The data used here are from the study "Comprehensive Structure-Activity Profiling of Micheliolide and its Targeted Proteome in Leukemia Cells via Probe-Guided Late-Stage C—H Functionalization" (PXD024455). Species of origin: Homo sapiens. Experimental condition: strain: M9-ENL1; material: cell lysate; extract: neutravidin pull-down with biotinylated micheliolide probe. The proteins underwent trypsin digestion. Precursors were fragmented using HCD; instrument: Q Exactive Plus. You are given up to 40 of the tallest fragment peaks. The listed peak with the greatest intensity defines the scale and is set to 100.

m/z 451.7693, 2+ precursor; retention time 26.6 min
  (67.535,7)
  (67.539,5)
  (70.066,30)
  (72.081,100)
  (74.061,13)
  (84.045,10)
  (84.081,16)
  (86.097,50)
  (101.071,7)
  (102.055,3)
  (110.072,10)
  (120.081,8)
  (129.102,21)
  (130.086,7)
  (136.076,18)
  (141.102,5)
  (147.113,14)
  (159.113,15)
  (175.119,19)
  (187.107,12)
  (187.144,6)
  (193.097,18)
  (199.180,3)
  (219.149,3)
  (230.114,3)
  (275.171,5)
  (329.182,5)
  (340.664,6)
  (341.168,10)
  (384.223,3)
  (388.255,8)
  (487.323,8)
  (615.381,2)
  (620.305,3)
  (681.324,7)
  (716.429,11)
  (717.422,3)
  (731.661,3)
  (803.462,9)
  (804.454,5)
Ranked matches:
#1 VSTQVLQK, probability 99%
Formula: C39H71N11O13; Error: +0.8 ppm; Species: Homo sapiens
Peak assignments: {"imm(V)": 72.081, "imm(T)": 74.061, "imm(Q-NH3)": 84.045, "imm(K-NH3)": 84.081, "imm(L/I)": 86.097, "imm(Q)": 101.071, "y1-H2O": 129.102, "y1-NH3": 130.086, "y1": 147.113, "a2": 159.113, "b2": 187.107, "int TQ": 230.114, "y2": 275.171, "int TQV": 329.182, "y3": 388.255, "y4": 487.323, "y5": 615.381, "y6": 716.429, "y7": 803.462}